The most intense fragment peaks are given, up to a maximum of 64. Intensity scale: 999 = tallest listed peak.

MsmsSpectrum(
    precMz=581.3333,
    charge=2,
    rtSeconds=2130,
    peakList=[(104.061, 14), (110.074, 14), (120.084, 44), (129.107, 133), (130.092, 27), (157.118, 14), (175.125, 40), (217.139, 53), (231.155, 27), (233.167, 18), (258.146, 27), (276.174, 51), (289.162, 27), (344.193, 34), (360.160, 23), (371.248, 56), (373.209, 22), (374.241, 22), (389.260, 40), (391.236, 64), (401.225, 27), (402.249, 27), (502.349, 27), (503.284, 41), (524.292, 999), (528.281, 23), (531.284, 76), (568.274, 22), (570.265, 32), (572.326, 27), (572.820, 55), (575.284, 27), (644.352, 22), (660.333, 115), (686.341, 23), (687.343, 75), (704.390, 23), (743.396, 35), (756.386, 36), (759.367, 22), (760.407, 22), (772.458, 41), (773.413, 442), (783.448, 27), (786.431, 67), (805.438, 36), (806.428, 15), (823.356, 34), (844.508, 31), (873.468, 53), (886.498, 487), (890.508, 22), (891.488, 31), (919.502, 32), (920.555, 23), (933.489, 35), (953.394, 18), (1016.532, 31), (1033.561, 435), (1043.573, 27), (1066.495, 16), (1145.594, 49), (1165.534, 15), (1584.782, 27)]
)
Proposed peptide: KFILEEINR (prob. 99%)
Monoisotopic mass: 1160.6554 Da; Precursor mass error: -2.8 ppm; Matched intensity: 46%; Bond coverage: 7 of 8; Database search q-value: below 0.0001; Precursor neutral mass: 1160.652 Da
Ion assignments:
* 886.498 = y7
* 773.413 = y6
* 1033.561 = y8
* 660.333 = y5
* 531.284 = y4
* 371.248 = b3-H2O
* 572.820 = prec-NH3++
* 276.174 = b2
* 120.084 = immonium F
* 503.284 = internal-FILE
* 389.260 = b3
* 756.386 = y6-NH3
* 743.396 = b6-NH3
* 1016.532 = y8-NH3
* 572.326 = prec-H2O++
* 289.162 = y2
* 402.249 = y3
* 374.241 = internal-FIL

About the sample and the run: Digestion enzyme: trypsin.